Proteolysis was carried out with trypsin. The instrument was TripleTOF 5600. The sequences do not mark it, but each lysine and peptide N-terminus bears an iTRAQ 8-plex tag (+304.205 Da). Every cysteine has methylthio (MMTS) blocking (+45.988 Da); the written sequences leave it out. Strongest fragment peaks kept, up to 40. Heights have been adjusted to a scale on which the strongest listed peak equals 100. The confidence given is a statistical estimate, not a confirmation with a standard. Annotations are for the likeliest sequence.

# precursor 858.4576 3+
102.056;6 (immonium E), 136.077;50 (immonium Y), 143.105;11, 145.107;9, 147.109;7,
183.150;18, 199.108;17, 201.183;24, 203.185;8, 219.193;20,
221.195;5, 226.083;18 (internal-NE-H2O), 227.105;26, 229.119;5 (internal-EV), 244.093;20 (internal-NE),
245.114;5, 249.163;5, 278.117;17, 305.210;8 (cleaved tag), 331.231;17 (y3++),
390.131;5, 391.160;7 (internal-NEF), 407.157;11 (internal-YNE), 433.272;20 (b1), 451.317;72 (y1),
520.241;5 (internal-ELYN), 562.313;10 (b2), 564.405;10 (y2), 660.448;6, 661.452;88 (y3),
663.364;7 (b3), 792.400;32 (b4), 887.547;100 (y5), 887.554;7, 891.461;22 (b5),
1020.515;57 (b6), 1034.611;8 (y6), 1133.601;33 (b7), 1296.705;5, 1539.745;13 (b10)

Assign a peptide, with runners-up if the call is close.
QETEVELYNEFPEPIK
Est. probability: 99%

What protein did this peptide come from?
Ras-related protein Rab-7a (RAB7A, P51149), residues 176 to 191.